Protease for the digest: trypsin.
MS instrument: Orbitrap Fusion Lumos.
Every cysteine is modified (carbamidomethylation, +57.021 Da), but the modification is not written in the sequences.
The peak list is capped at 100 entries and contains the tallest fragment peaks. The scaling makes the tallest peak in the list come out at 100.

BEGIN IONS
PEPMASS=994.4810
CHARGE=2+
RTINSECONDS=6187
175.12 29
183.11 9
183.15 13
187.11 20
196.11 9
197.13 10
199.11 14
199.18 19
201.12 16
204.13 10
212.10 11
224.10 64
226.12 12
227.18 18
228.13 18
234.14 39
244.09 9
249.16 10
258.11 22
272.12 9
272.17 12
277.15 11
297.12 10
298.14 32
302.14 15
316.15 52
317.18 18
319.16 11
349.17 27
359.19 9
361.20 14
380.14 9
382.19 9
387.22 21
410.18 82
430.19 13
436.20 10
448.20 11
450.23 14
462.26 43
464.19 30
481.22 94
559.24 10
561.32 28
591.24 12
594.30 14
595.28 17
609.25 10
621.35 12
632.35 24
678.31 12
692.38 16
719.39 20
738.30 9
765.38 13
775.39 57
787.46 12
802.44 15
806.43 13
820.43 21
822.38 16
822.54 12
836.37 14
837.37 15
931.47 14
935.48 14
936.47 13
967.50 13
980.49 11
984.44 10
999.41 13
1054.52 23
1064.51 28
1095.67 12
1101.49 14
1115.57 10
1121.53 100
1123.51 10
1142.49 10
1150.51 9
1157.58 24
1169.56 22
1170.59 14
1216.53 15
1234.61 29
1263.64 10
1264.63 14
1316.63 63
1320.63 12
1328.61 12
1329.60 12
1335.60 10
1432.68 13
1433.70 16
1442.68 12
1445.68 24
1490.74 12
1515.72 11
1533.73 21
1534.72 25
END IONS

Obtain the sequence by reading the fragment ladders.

Taking the precursor at m/z 994.4810 with its charge of 2+, we get a neutral mass of 1986.947 Da.

y-ion series, C-terminus onward, starting at 19.018 (water plus a proton):
y2 234.14: +215.12 = a gap, perhaps K + S
y3 349.17: +115.03 = D
y4 462.26: +113.09 = L/I
y5 561.32: +99.06 = V
y6 632.35: +71.03 = A
y7 719.39: +87.04 = S
y8 820.43: +101.04 = T
y9 967.50: +147.07 = F
y10 1054.52: +87.02 = S
y11 1169.56: +115.04 = D
y12 1316.63: +147.07 = F
y13 1445.68: +129.05 = E
Whole peptide (MH+) minus the last y ion: 542.27 = a stretch of undetermined residues

b ions: N-terminus first, starting mass one proton (1.007):
b2 201.12: +200.11 = a gap, perhaps L/I + S, or T + V
b3 316.15: +115.03 = D

Given the precursor mass, the b ion at 316.15 and the y ion at 1445.68 break bonds that are 227.13 apart: a gap, perhaps A + R, or L/I + N, or Q + V

That gives <gap 200.11>D<gap 227.13>EFDSFTSAVLD<gap 215.12>; these steps do not settle the rest. L is written for L/I.

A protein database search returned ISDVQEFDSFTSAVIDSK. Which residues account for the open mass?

200.11 = IS (calculated 200.116)
227.13 = VQ (calculated 227.127)
215.12 = SK (calculated 215.127)
The peptide's calculated mass is 1986.942 Da.

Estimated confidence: 99%
Marked peaks: 183.11 is b2-H2O; 201.12 is b2; 234.14 is y2; 298.14 is b3-H2O; 316.15 is b3; 349.17 is y3; 430.19 is int SDVQ; 462.26 is y4; 561.32 is y5; 632.35 is y6; 719.39 is y7; 802.44 is y8-H2O; 820.43 is y8; 967.50 is y9; 1054.52 is y10; 1150.51 is b10-H2O; 1169.56 is y11; 1316.63 is y12; 1445.68 is y13